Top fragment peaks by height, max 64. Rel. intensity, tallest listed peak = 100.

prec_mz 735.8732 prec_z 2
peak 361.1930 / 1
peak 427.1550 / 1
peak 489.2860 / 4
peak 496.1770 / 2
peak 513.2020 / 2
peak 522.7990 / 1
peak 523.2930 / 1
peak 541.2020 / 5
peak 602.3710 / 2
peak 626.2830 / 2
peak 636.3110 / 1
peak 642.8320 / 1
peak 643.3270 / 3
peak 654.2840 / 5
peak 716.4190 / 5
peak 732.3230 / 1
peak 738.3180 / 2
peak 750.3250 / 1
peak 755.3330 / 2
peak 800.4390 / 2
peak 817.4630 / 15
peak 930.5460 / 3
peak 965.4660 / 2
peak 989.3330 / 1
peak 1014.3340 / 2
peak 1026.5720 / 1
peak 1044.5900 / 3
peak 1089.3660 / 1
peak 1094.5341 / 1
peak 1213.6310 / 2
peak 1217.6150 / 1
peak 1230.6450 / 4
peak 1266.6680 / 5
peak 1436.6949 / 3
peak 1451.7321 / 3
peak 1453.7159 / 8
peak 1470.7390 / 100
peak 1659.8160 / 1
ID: (-17.03)-QEWNLTNIKRW
Reliability: 99%
Modified residues: cyclisation to pyroglutamate on the N-terminus
Chemical formula: C68H99N19O18
Matched intensity: 84%
Backbone bonds with an ion: 9 of 10
Protein match: Talin-1 (TLN1, Q9Y490)
Residues: 349-359
Species: Homo sapiens
Neutral mass: 1469.732 Da
Order not fixed by the main ion series: Q1-E2
Assigned peaks: 361.1930 [y2], 427.1550 [b3], 489.2860 [y3], 513.2020 [a4], 522.7990 [y8^2], 523.2930 [y8^2 isotope], 541.2020 [b4], 602.3710 [y4], 626.2830 [a5], 654.2840 [b5], 716.4190 [y5], 738.3180 [b6-NH3], 755.3330 [b6], 800.4390 [y6-NH3], 817.4630 [y6], 930.5460 [y7], 1026.5720 [y8-H2O], 1044.5900 [y8], 1213.6310 [y9-NH3], 1230.6450 [y9], 1266.6680 [b10], 1470.7390 [precursor]

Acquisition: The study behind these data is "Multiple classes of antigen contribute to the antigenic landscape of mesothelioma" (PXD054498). The sample is from Homo sapiens. Experimental condition: material: pleural effusion cells; clinical group: epithelioid malignant pleural mesothelioma; extract: HLA class I peptides (W6/32 immunoprecipitation). Data were acquired on peptides that had not been treated with a protease. Data acquired on Bruker Daltonics timsTOF series.